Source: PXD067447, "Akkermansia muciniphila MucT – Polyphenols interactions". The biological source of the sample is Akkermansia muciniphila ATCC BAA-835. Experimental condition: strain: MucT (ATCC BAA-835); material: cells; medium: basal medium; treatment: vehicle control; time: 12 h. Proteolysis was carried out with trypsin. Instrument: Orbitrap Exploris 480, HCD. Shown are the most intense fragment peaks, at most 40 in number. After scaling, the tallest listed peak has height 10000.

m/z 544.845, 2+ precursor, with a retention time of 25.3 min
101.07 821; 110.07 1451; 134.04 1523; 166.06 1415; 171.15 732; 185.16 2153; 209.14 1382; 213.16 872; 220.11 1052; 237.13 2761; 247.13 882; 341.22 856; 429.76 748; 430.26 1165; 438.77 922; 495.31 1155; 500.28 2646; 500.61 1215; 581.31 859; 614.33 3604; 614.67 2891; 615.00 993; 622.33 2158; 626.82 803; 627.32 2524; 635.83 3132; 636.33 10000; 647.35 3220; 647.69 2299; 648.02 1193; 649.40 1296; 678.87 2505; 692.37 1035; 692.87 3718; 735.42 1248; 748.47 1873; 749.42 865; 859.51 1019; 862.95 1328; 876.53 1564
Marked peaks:
* 185.16 = a2
* 748.47 = y6
* 876.53 = y7
* 649.40 = y5
* 430.26 = y7-NH3^2
* 495.31 = y8^2
* 859.51 = y7-NH3
* 438.77 = y7^2
* 213.16 = b2
* 341.22 = b3
* 101.07 = Imm-Q
Assignment: VLQVFKLNK
Confidence: 0.99
Molecular formula: C52H89N13O12; Monoisotopic mass: 1087.6754 Da; Matched intensity: 19%; Species: Akkermansia muciniphila; Measured neutral mass: 1087.675 Da